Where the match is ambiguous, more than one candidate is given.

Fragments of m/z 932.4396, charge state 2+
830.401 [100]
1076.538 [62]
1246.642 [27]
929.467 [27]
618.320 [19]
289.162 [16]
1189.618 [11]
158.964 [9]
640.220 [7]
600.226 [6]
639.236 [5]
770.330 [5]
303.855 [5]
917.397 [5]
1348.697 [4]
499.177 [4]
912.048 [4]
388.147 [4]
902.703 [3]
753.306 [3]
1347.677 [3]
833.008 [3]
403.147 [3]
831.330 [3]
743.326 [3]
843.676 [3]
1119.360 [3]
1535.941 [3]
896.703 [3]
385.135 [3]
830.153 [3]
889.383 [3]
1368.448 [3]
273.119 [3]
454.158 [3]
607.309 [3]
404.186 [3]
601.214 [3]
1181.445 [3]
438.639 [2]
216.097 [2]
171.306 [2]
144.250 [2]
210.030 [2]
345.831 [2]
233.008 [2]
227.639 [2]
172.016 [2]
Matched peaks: [(216.097, "int NT"), (273.119, "int NTG"), (289.162, "y(2)"), (385.135, "b(4)-H2O"), (388.147, "int TGDN"), (403.147, "b(4)"), (404.186, "y(3)"), (499.177, "b(5)-H2O"), (600.226, "b(6)-H2O"), (601.214, "b(6)-NH3"), (618.320, "y(5)"), (770.330, "b(8)-H2O"), (830.401, "y(7)"), (917.397, "b(9)-H2O"), (929.467, "y(8)"), (1076.538, "y(9)"), (1189.618, "y(10)"), (1246.642, "y(11)"), (1347.677, "y(12)")]
Putative peptide: ETGDNTGIFVPDITDNR 0.99
Chemical formula: C78H122N22O31; Theoretical neutral mass: 1862.8646 Da; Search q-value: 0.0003; Source protein: Uncharacterized protein (NVIE_016740, A0A060HS03); Location: 387-403; Species: Nitrososphaera viennensis; Order not fixed by the main ion series: E1-D4, P11-D12, I13-T14, N16-R17

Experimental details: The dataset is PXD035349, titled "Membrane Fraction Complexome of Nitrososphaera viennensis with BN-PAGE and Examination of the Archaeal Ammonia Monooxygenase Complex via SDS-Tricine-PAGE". The sample derives from Nitrososphaera viennensis EN76. The study characterises the membrane protein complexes of the ammonia-oxidizing archaeon Nitrososphaera viennensis to determine the subunit composition of the ammonia monooxygenase (AMO) complex. Membrane proteins from bioreactor-grown cells were separated by blue native PAGE, and gel bands were analysed by proteomics. The main AMO band was further resolved by SDS-Tricine-PAGE, and an AmoC band was digested with trypsin, chymotrypsin or GluC to distinguish AmoC homologs. Conditions of this sample: strain: EN76; material: membrane fraction; medium: freshwater medium with ammonium chloride and pyruvate; setting: continuous bioreactor culture; extract: n-dodecyl-beta-D-maltoside solubilised membrane proteins, gel bands. Proteins were cut into peptides with trypsin. The instrument in this experiment was Q Exactive HF. Peaks come from MaxQuant's processed lists, in which most multiply charged fragments are given as 1+.